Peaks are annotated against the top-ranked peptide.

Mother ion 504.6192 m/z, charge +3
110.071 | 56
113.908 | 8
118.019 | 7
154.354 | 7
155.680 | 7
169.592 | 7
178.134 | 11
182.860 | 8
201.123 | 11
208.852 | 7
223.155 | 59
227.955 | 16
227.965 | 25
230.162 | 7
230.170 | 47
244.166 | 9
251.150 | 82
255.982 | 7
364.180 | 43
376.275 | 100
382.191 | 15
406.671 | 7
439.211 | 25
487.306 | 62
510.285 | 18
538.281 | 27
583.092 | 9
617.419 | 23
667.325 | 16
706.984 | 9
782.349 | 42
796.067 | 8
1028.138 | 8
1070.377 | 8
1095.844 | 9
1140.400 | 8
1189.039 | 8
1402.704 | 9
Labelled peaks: 376.275 -> y1 | 617.419 -> y3 | 251.150 -> b2 | 382.191 -> b3 | 439.211 -> b4 | 538.281 -> b5 | 667.325 -> b6 | 782.349 -> b7 | 487.306 -> y2-NH3 | 364.180 -> b3-H2O | 223.155 -> a2 | 510.285 -> a5 | 110.071 -> imm. H | 230.170 -> cleaved tag
Peptide candidates:
  HLMGVEDLLQK(tmt) 99%
Modified residues: a TMT 6/10/11-plex tag on K11 | Molecular formula: C64[13C]4H115N16[15N]O19S | Intensity explained: 74% | Bonds covered: 8 of 10 | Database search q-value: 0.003 | Source protein: Spectrin beta chain (beta-Spec, Q00963) | Taxon: Drosophila melanogaster | Stretches of unproven order: H1-L2, L9-Q10

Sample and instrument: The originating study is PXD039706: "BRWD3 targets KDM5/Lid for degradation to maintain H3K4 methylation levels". Organism(s): Drosophila melanogaster. Recorded for this sample: material: embryos; time: 18-24 h after egg laying; extract: anti-HA immunoprecipitation; mixed conditions: BRWD3-HA IP and Oregon-R control IP, 3 replicates each. The peptides result from digestion with trypsin. Peptides were fragmented with HCD and the spectra were recorded on Orbitrap Fusion.